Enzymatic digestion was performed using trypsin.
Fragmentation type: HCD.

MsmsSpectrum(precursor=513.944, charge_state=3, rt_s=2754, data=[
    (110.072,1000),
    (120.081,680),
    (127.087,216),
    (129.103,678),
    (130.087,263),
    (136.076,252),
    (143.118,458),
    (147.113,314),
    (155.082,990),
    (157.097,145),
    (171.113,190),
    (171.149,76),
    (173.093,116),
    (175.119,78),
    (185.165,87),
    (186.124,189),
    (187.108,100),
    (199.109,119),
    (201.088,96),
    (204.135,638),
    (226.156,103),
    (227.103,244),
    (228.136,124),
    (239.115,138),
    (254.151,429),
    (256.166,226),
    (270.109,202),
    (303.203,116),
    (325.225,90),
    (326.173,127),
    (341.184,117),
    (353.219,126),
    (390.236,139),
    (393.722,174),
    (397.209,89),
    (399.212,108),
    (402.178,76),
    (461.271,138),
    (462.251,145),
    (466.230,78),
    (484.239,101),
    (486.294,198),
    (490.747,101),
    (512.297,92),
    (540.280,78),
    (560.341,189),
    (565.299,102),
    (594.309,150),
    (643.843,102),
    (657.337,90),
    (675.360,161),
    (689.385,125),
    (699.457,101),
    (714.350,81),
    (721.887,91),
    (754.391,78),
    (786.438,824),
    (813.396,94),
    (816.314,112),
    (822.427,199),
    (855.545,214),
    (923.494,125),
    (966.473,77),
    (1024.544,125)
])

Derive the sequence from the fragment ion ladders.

The uncharged mass of the precursor at m/z 513.944 (3+) is 1538.810 Da.

y ladder (C-terminus first), start = water + proton (19.018):
y1 147.113: +128.095 = K
y2 204.135: +57.022 = G
y3 303.203: +99.068 = V
y4 390.236: +87.033 = S
y5 461.271: +71.035 = A
y6 560.341: +99.070 = V
y7 689.385: +129.044 = E
y8 786.438: +97.053 = P
y9 923.494: +137.056 = H
y10 1024.544: +101.050 = T
Beyond the last y ion, up to the whole peptide (MH+): 515.27 = unidentified residues

b-ion ladder, read starting at the N-terminus, from a single proton (1.007):
b2 155.082: +154.075 = a gap that fits G + P (order open)
b3 254.151: +99.069 = V
b4 353.219: +99.068 = V
b(n) 754.391: +401.172 = unidentified residues

The complement of y 1024.544 lies 163.06 from b 353.219: Y

The steps fix [154.075]VVYTHPEVASVGK, where a mass stands for residues that they leave open.

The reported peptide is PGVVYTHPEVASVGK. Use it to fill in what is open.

PG accounts for the 154.075 gap (calc. 154.074).
Peptide mass: 1538.809 Da (calculated).

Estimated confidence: secure
Peak identities:
147.113,y1
204.135,y2
303.203,y3
390.236,y4
461.271,y5
560.341,y6
689.385,y7
786.438,y8
393.722,y8 2+
923.494,y9
462.251,y9 2+
1024.544,y10
594.309,y11 2+
643.843,y12 2+
721.887,y14 2+
155.082,b2
254.151,b3
353.219,b4
754.391,b7
490.747,b9 2+
540.280,b10 2+
129.103,y1-H2O
130.087,y1-NH3
186.124,y2-H2O
187.108,y2-NH3
127.087,a2
226.156,a3
325.225,a4
143.118,internal-VA-CO
157.097,internal-GV
171.113,internal-VA
199.109,internal-PE-CO
227.103,internal-PE
239.115,internal-TH
256.166,internal-GVV
326.173,internal-PEV
397.209,internal-PEVA
402.178,internal-YTH
484.239,internal-PEVAS
110.072,H immonium
136.076,Y immonium